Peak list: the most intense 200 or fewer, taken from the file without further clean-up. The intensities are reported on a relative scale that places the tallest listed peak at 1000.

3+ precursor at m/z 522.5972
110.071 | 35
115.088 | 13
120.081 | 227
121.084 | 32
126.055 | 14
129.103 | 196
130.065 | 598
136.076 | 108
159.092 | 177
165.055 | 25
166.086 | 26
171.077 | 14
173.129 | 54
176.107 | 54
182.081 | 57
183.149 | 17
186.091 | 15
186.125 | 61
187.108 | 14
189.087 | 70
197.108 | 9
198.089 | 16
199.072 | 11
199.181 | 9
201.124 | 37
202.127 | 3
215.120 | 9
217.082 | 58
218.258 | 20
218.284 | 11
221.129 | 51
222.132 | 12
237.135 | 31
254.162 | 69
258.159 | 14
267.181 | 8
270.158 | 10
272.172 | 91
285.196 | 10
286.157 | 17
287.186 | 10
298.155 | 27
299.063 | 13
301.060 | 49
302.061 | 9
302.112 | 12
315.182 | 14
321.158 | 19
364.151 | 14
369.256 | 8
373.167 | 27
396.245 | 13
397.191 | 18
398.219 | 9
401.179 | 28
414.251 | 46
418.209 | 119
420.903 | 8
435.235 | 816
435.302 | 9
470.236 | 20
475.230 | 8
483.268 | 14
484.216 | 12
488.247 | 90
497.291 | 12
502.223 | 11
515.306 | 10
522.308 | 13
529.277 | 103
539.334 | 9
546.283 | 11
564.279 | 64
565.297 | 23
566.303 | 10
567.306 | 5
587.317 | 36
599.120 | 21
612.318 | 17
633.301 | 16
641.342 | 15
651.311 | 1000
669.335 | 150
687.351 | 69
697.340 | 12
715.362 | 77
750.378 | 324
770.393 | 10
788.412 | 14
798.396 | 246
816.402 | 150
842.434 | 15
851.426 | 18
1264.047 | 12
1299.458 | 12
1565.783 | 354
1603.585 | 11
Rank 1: KWVDWTVSEPRY
How sure: 0.99
Modifications: none
Chemical formula: C74H104N18O20
Calculated mass: 1564.7674 Da
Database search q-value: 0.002
Organism: Homo sapiens
Observed mass: 1564.770 Da
Order not fixed by the main ion series: K1-W2, P10-R11
Matched peaks: 182.08 is y1, 435.24 is y3, 564.28 is y4, 651.31 is y5, 750.38 is y6, 851.43 is y7, 315.18 is b2, 414.25 is b3, 529.28 is b4, 715.36 is b5, 816.40 is b6, 321.16 is y2-NH3, 418.21 is y3-NH3, 633.30 is y5-H2O, 298.16 is b2-NH3, 697.34 is b5-H2O, 798.40 is b6-H2O, 287.19 is a2, 788.41 is a6, 1565.78 is prec, 173.13 is TV-CO internal, 187.11 is VS internal, 189.09 is SE-CO internal, 199.07 is SE-H2O internal, 201.12 is TV internal, 217.08 is SE internal, 254.16 is PR internal, 258.16 is WV-CO internal, 286.16 is WV internal, 302.11 is DW internal, 401.18 is WVD internal, 470.24 is SEPR internal, 136.08 is imm Y, 159.09 is imm W, 202.13 is TV internal M+1

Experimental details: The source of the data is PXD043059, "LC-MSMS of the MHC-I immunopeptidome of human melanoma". The sample analysed here came from Homo sapiens. Recorded for this sample: extract: MHC class I immunoprecipitated peptides. There was no protease digestion in this experiment. Which instrument? orbitrap.